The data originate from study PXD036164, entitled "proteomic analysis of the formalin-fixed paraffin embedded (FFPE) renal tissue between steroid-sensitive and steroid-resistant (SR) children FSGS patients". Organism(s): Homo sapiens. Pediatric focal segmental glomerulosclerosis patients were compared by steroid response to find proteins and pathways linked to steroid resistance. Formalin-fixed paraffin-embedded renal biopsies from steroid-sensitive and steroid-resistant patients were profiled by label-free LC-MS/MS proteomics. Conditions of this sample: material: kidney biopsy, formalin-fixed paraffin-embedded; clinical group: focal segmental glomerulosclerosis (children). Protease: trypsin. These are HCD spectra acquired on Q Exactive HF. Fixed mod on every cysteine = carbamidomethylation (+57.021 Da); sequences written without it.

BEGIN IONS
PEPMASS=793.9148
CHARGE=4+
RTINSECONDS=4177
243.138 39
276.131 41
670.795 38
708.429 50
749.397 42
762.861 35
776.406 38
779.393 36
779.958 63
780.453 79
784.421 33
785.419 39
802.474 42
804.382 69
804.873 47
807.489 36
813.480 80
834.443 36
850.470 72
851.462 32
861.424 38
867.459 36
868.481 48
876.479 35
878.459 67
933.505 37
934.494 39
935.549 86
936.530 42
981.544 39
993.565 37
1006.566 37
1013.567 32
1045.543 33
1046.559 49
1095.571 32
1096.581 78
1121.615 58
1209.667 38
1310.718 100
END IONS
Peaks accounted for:
- y9+, 935.549
- b14-H2O++, 804.382
- y11+, 1121.615
- y6+, 708.429
- b14-NH3++, 804.873
- y19++, 981.544
- b11++, 670.795
- y7+, 807.489
- b13++, 762.861
- y17-H2O++, 851.462
Peptide call: LADLM(+15.99)EQHQEELATIEALDAGAVYTLALK
Estimated probability: 0.90
Modifications: oxidation on M5
Calculated monoisotopic mass: 3171.6009 Da
Precursor error: +9.2 ppm
Intensity explained: 26%
Bonds covered: 7 of 28
Protein's organism: Homo sapiens
Measured neutral mass: 3171.630 Da
Order taken from the database: L1-E10, L12-A13, T14-L18, D19-A20, G21-A22, Y24-K29